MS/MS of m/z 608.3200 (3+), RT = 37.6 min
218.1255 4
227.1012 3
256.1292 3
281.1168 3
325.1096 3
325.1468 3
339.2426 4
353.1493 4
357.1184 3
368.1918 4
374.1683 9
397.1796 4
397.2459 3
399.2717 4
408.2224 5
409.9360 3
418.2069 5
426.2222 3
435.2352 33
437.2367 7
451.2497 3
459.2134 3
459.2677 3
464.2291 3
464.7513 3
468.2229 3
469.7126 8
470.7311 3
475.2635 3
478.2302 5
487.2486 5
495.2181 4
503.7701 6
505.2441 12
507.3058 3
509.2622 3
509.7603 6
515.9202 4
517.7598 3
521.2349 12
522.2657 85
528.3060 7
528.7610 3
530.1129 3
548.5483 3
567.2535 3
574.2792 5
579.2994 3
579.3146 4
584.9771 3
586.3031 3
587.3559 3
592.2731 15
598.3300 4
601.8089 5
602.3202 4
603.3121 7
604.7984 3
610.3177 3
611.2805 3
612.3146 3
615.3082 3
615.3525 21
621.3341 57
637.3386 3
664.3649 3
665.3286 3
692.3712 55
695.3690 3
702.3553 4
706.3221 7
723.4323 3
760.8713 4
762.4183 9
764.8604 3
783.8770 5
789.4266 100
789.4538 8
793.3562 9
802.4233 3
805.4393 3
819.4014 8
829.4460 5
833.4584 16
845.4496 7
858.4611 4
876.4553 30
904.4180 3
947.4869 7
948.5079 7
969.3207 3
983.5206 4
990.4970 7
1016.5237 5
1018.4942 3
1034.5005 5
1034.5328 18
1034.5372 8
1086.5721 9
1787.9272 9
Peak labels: 435.2352 = y3 +PYR, 218.1255 = y3++, 522.2657 = y4 +S, 621.3341 = y5 +V, 692.3712 = y6 +A, 789.4266 = y7 +P, 876.4553 = y8 +S, 990.4970 = y9 +N, 604.7984 = y11++ +FA, 339.2426 = b3 +KLP, 615.3525 = b5 +EF, 762.4183 = b6 +F, 833.4584 = b7 +A, 947.4869 = b8 +N, 1034.5328 = b9 +S, 517.7598 = b9++, 601.8089 = b11++ +PA, 418.2069 = y3-NH3, 505.2441 = y4-NH3, 858.4611 = y8-H2O, 487.2486 = y9-NH3++, 451.2497 = b4-NH3, 598.3300 = b5-NH3, 408.2224 = b7-H2O++, 1016.5237 = b9-H2O, 509.2622 = b9-NH3++, 587.3559 = a5, 602.3202 = parent-H2O+++, 227.1012 = internal-PE, 256.1292 = internal-SPA, 374.1683 = internal-PEF, 521.2349 = internal-PEFF, 592.2731 = internal-PEFFA, 615.3082 = internal-PAVSPY, 706.3221 = internal-PEFFAN
Candidate sequences:
1. KLPEFFANSPAVSPYR (confidence 0.99)
Modified residues: none | Monoisotopic mass: 1821.9414 Da | Precursor mass error: -1.8 ppm | Share of listed intensity explained: 67% | From protein: DNA polymerase III, delta' subunit (CCNA_01899, A0A0H3C919) | Protein positions: 113-128 | Organism: Caulobacter vibrioides

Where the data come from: Derived from Caulobacter vibrioides NA1000. Experimental condition: strain: NA1000; material: whole cells. The digesting enzyme was trypsin. The spectra were recorded on timsTOF Pro.